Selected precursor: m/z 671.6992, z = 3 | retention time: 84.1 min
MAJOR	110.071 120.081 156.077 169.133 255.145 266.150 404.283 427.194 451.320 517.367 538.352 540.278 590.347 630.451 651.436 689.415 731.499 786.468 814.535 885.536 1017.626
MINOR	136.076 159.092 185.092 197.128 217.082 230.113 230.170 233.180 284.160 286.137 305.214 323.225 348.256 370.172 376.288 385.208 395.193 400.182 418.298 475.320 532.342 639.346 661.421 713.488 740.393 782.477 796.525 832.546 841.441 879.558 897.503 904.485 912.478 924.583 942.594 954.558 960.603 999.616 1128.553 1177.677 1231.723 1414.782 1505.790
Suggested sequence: [TMTpro]-VADVPVSEATTVLGDVH, probability 99%
Modified residues: a TMTpro tag on the N-terminus
Theoretical neutral mass: 2012.0751 Da
Mass error: +0.3 ppm
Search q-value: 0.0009
Protein: Microtubule-associated protein 2 (Map2, P15146)
Residues: 380-396
Precursor neutral mass: 2012.076 Da
Explained peaks: 689.415 b(4) | 590.347 b(3) | 156.077 y(1) | 110.071 imm. H | 885.536 b(6) | 404.283 b(1) | 255.145 y(2) | 266.150 PVS-18 internal | 786.468 b(5) | 540.278 y(5) | 169.133 VP-28 internal | 427.194 y(4) | 841.441 y(8) | 284.160 PVS internal | 197.128 VP internal | 217.082 SE internal | 740.393 y(7) | 305.214 intact tag | 661.421 a(4) | 1128.553 y(11) | 639.346 y(6) | 954.558 b(7)-18 | 912.478 y(9) | 370.172 y(3) | 475.320 b(2) | 385.208 VLGD internal | 376.288 a(1)

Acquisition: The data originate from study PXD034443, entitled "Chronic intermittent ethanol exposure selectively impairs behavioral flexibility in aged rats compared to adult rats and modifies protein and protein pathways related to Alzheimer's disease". organism=Rattus norvegicus. Sample conditions: material: hippocampus; time: aged (70 weeks old at start); tmt mix: ethanol gavage and water gavage rats; fraction: 16. Protease: trypsin. The spectra were recorded on Q Exactive HF.